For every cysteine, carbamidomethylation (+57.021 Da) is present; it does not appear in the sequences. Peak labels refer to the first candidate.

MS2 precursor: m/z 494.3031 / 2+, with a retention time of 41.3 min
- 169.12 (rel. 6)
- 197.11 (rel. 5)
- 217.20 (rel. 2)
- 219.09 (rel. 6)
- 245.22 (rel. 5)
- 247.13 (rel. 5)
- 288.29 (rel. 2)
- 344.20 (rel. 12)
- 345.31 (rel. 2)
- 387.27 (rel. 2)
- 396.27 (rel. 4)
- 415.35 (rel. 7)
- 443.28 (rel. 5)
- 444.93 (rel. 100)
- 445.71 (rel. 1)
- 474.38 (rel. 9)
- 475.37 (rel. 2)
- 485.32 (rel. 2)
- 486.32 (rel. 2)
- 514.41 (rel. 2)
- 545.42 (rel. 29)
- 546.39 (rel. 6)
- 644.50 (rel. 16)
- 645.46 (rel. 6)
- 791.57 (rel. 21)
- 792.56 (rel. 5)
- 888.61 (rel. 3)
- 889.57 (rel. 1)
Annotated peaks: 169.12 -> a2, 197.11 -> b2, 288.29 -> y2, 344.20 -> b3, 387.27 -> y3, 396.27 -> y7++, 415.35 -> a4, 443.28 -> b4, 444.93 -> y8++, 474.38 -> y4, 475.37 -> y4 isotope, 514.41 -> b5, 545.42 -> y5, 546.39 -> y5 isotope, 644.50 -> y6, 645.46 -> y6 isotope, 791.57 -> y7, 792.56 -> y7 isotope, 888.61 -> y8, 889.57 -> y8 isotope
Ranking: {"VPFVASVLR": "99%"}
Mods: none | Monoisotopic mass: 986.5913 Da | Precursor mass error: +0.3 ppm | Matched intensity: 91% | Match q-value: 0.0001 | Organism: Trypanosoma brucei | Precursor neutral mass: 986.592 Da | Residues whose order the peaks leave open: L8-R9

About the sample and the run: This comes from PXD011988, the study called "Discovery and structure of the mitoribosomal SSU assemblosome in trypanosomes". Organism of origin: Trypanosoma brucei brucei TREU927. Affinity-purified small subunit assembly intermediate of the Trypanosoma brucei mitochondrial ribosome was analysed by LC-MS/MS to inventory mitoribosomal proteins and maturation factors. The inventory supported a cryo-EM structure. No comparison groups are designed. Digestion: trypsin. Acquisition was done on LTQ Orbitrap Elite. Expect fragment mass errors of up to 0.5 m/z.